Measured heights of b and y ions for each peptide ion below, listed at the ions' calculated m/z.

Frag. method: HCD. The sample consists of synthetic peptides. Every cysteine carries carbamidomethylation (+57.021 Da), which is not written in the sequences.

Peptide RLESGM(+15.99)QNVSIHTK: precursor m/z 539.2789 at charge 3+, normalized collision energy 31
- 147.113 | 22 = y1
- 248.160 | 22 = y2
- 345.666 | 27 = b6 2+
- 385.219 | 27 = y3
- 399.235 | 15 = b3
- 409.695 | 14 = b7 2+
- 466.716 | 31 = b8 2+
- 486.267 | 13 = b4
- 498.303 | 11 = y4
- 516.251 | 25 = b9 2+
- 543.289 | 86 = b5
- 585.336 | 100 = y5
- 684.404 | 40 = y6
- 690.324 | 54 = b6
- 798.447 | 27 = y7
- 818.383 | 29 = b7
- 926.505 | 11 = y8
- 932.425 | 21 = b8

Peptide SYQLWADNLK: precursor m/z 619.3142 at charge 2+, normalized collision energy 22
- 147.113 | 4 = y1
- 251.103 | 30 = b2
- 260.197 | 3 = y2
- 373.695 | 6 = y6 2+
- 374.240 | 6 = y3
- 379.161 | 60 = b3
- 489.267 | 17 = y4
- 492.245 | 32 = b4
- 494.267 | 40 = y8 2+
- 560.304 | 51 = y5
- 575.798 | 5 = y9 2+
- 678.325 | 9 = b5
- 746.383 | 100 = y6
- 749.362 | 4 = b6
- 859.467 | 73 = y7
- 864.389 | 1 = b7
- 978.432 | 1 = b8
- 987.526 | 38 = y8
- 1091.516 | 2 = b9

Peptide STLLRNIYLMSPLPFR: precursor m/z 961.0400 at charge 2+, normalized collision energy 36
- 175.119 | 10 = y1
- 419.240 | 6 = y3
- 571.356 | 3 = b5
- 629.377 | 3 = y5
- 716.409 | 2 = y6
- 847.449 | 2 = y7
- 960.534 | 13 = y8
- 961.547 | 100 = b8
- 1074.631 | 2 = b9
- 1123.597 | 10 = y9
- 1236.681 | 6 = y10
- 1350.724 | 7 = y11
- 1502.840 | 2 = b13